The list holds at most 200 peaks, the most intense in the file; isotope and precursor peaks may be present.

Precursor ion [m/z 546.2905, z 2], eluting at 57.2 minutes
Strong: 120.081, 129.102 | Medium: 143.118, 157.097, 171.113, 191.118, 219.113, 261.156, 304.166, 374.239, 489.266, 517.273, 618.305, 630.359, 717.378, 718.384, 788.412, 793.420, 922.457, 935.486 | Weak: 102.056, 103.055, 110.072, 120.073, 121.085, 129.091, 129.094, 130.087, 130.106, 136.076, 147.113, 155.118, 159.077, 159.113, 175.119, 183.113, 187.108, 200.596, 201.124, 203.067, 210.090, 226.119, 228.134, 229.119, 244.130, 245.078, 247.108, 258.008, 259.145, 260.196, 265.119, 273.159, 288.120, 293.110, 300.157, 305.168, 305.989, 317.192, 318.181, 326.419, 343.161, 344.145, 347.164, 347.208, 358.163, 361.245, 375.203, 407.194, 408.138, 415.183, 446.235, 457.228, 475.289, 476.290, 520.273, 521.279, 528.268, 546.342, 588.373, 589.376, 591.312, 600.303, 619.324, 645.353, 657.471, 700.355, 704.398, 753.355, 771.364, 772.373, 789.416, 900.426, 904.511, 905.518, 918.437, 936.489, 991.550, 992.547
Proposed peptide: GVFAVEDLNK, 99%
PTMs: none | Elemental formula: C49H78N12O16 | Theoretical neutral mass: 1090.5659 Da | Mass error: +0.5 ppm | Share of listed intensity explained: 74% | Bonds covered: 8 of 9 | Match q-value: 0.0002 | Source protein: Hydroxymethylpyrimidine/phosphomethylpyrimidine kinase (thiD, Q186F5) | Residues: 50-59
Matched peaks:
102.06 → immonium E
120.08 → immonium F
121.09 → immonium F isotope
129.10 → a2
130.09 → y1-NH3
130.11 → a2 isotope
143.12 → internal AV-CO
147.11 → y1
157.10 → b2
171.11 → internal AV
191.12 → internal FA-CO
201.12 → internal VE-CO
219.11 → internal FA
228.13 → internal LN
229.12 → internal VE
244.13 → y2-NH3
245.08 → internal ED
261.16 → y2
300.16 → internal AVE
304.17 → b3
305.17 → b3 isotope
318.18 → internal VFA
343.16 → internal DLN
344.15 → internal VED
347.21 → a4
358.16 → internal EDL
374.24 → y3
375.20 → b4
415.18 → internal AVED
457.23 → internal VEDL
489.27 → y4
600.30 → y5-H2O
618.31 → y5
700.36 → y6-NH3
717.38 → y6
718.38 → y6 isotope
788.41 → y7
789.42 → y7 isotope
935.49 → y8
936.49 → y8 isotope

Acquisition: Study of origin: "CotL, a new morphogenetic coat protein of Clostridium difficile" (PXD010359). Origin (species): Clostridioides difficile 630. Sample details: strain: 630; material: spores; extract: total spore proteins, urea 8 M. Protease: trypsin. Fragment spectra were generated by HCD and measured on Q Exactive HF.